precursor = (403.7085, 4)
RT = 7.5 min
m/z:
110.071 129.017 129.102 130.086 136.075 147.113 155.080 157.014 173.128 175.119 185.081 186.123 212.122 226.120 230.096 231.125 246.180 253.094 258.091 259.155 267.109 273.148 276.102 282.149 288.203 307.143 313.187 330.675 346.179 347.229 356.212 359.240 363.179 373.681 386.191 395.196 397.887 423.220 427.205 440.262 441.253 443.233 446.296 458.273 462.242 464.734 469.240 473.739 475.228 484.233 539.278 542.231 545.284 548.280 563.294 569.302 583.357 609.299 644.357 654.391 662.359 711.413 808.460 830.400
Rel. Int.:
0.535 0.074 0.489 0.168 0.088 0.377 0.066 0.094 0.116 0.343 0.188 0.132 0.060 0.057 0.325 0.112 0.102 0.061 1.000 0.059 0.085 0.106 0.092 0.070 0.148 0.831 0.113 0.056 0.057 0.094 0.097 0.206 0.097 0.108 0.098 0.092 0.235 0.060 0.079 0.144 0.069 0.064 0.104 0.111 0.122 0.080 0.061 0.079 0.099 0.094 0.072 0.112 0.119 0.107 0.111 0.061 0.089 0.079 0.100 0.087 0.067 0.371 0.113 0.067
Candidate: KQPSHPPPYHPGGGR
Match probability: 70%
Observed mass: 1610.805 Da
Fragment assignments: 110.071 = imm H | 136.075 = imm Y | 175.119 = y1 | 212.122 = b4-H2O²⁺ | 346.179 = y4 | 441.253 = b4 | 443.233 = y5 | 469.240 = y9²⁺

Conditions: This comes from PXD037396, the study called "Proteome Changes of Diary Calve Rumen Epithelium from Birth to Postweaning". Derived from Bos taurus. Conditions of this sample: strain: Holstein; material: rumen epithelium. Proteins were cut into peptides with trypsin. Which instrument and fragmentation? Q Exactive HF and HCD.